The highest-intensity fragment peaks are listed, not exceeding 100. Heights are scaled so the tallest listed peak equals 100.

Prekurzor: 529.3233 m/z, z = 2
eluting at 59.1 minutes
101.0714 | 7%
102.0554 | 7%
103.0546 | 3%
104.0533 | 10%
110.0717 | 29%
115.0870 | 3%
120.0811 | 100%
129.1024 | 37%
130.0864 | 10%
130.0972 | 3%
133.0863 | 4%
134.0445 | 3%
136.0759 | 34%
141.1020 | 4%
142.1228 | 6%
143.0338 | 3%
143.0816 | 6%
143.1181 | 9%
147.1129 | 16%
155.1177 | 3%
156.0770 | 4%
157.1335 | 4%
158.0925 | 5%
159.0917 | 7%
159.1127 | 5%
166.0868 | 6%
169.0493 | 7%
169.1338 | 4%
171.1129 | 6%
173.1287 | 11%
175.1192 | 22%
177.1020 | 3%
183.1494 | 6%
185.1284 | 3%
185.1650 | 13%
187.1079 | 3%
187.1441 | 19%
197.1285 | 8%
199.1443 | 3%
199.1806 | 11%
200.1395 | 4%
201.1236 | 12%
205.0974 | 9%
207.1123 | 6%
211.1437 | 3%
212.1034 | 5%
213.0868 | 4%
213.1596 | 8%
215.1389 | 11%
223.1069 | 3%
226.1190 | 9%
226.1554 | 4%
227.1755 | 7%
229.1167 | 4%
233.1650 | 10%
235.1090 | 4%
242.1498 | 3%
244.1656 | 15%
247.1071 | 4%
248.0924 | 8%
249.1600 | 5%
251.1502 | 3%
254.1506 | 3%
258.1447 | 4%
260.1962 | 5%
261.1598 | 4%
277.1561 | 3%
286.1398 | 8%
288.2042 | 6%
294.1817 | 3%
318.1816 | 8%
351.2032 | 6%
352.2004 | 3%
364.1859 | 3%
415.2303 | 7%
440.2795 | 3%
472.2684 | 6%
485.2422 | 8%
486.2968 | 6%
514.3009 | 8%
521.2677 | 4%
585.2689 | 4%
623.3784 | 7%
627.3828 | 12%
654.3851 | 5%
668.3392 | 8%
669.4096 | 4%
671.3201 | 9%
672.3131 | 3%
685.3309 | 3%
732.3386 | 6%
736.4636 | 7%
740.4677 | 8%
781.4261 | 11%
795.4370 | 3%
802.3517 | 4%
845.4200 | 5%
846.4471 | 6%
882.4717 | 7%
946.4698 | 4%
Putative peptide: FGIIIVGNPK, 99%
Modifications: none
Theoretical neutral mass: 1056.6332 Da
Mass error: -1.1 ppm
Matched intensity: 30%
Backbone bonds with an ion: 7 of 9
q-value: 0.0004
Source protein: Regulator of nonsense transcripts 1 homolog (Upf1, Q9VYS3)
Location: 848-857
Species: Drosophila melanogaster
Order not fixed by the main ion series: F1-G2, G7-N8
Annotated peaks: Imm-F 120.0811, y1-H2O 129.1024, y1-NH3 130.0864, y1 147.1129, a2 177.1020, b2 205.0974, y2-H2O 226.1554, y2 244.1656, b3 318.1816, y4 415.2303, y5 514.3009, y6 627.3828, y7 740.4677

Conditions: The sample analysed here came from Drosophila melanogaster. Proteins were cut into peptides with trypsin. Measured on Q Exactive (HCD).